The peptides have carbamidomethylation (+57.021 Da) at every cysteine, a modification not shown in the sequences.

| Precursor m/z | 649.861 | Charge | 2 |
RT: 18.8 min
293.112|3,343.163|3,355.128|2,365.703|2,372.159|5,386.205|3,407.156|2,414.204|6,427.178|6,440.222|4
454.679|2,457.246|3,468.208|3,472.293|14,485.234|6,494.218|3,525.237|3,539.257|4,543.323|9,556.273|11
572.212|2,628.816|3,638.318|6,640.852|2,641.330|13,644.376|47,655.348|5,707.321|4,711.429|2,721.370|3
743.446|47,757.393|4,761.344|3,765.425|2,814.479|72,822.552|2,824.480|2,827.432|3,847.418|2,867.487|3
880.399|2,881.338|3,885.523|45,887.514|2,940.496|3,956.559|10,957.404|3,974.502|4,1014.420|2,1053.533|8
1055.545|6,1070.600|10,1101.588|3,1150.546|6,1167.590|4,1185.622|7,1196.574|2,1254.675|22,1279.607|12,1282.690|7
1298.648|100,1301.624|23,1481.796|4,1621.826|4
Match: IDNAAAVTAPISR, confident
Chemical formula: C55H95N17O19; Theoretical neutral mass: 1297.6990 Da; Intensity explained: 52%; Cleavages seen: 9 of 12; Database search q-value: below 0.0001; Source protein: Activator of 90 kDa heat shock protein ATPase 1 (AM587_10014662, W2HNU3); Species: Phytophthora nicotianae
Fragment matches:
mz,ion
343.16,b3
386.21,a4
414.20,b4
457.25,a5
468.21,b5-NH3
472.29,y4
485.23,b5
539.26,b6-NH3
543.32,y5
556.27,b6
638.32,b7-NH3
640.85,precursor-H2O^2
644.38,y6
655.35,b7
743.45,y7
814.48,y8
827.43,b9
885.52,y9
956.56,y10
1070.60,y11
1167.59,y12-H2O
1185.62,y12

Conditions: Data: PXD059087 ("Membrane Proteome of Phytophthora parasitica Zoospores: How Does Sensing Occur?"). Material from Phytophthora nicotianae was analysed. Proteins were subjected to digestion with trypsin. The measurements were made on timsTOF Pro.